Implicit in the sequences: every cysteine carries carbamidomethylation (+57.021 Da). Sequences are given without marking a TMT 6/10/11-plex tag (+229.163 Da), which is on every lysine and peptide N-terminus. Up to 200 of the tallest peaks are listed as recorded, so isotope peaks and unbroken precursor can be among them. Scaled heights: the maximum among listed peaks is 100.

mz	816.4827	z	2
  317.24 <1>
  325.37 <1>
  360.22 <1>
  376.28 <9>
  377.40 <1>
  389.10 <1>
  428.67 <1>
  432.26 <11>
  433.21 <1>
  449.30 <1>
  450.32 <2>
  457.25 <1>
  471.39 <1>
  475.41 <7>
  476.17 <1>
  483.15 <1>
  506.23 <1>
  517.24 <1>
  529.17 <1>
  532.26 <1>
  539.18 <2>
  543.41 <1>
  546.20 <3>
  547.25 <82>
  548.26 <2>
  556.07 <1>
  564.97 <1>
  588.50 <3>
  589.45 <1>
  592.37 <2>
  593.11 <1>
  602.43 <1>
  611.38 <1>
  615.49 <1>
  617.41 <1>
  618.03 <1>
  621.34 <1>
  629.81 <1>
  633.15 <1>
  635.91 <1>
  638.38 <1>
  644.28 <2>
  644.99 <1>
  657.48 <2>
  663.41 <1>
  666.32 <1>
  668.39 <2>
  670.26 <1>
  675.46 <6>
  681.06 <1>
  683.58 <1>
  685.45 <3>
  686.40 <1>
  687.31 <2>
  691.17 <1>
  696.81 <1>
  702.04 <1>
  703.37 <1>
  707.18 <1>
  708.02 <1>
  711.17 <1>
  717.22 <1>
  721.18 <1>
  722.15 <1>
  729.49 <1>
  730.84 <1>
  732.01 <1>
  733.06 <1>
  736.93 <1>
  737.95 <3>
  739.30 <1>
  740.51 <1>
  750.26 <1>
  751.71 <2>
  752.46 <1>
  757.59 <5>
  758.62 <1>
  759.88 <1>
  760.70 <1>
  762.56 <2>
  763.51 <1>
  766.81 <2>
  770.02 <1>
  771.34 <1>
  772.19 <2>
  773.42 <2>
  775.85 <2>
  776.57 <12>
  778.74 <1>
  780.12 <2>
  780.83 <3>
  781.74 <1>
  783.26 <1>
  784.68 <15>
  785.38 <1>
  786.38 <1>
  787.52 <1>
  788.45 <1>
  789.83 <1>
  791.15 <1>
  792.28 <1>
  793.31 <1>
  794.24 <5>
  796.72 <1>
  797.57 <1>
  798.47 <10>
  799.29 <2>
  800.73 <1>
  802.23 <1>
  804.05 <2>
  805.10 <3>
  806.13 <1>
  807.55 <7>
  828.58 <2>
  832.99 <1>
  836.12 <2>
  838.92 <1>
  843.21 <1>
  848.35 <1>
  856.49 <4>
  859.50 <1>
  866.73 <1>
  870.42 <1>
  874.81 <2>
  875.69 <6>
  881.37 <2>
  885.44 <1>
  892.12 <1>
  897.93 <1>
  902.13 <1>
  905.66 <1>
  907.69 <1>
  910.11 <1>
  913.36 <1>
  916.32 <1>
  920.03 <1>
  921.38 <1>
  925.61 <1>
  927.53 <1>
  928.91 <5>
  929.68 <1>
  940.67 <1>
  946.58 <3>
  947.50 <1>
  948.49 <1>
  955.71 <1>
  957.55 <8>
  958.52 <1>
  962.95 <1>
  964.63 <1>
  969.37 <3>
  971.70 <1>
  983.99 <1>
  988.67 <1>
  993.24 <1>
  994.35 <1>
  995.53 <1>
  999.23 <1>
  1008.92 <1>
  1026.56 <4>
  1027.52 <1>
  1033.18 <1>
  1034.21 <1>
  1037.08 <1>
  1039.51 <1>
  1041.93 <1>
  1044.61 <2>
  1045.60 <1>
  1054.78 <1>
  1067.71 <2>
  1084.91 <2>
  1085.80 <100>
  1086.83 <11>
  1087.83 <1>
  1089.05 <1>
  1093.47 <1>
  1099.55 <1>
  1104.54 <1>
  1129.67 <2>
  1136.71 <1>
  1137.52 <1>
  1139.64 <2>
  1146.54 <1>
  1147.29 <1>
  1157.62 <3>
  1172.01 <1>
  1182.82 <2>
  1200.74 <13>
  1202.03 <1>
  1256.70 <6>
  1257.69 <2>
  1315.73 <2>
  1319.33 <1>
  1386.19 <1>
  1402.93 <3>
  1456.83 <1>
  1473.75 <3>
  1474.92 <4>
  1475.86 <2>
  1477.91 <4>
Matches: {"SDDPIVTSLVK": "very strong, 99%"}
Mods: only the fixed ones; Chemical formula: C67[13C]8H128N14[15N]2O23; Calculated monoisotopic mass: 1630.9547 Da; Precursor error: -2.4 ppm; Explained intensity: 57%; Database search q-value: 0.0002; Precursor neutral mass: 1630.951 Da; Residues whose order the peaks leave open: S1-D2, P4-I5
Fragment matches:
* 1085.80 = y8
* 547.25 = b3
* 1200.74 = y9
* 776.57 = y5
* 432.26 = b2
* 1086.83 = y8 isotope
* 376.28 = y1
* 957.55 = b7
* 807.55 = parent-H2O++
* 475.41 = y2
* 675.46 = y4
* 1256.70 = b10
* 875.69 = y6
* 1026.56 = b8-H2O
* 856.49 = b6
* 588.50 = y3
* 1157.62 = b9
* 1139.64 = b9-H2O
* 548.26 = b3 isotope
* 657.48 = y4-H2O
* 1044.61 = b8
* 1067.71 = y8-H2O
* 1257.69 = b10 isotope
* 958.52 = b7 isotope
* 589.45 = y3 isotope
* 1045.60 = b8 isotope
* 433.21 = b2 isotope
* 377.40 = y1 isotope
* 1027.52 = b8-H2O isotope

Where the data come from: Sample origin: Homo sapiens. The sample: fraction: 2. The protease used was trypsin. Measured on Orbitrap Fusion Lumos (CID). Expect fragment mass errors of up to 0.5 m/z.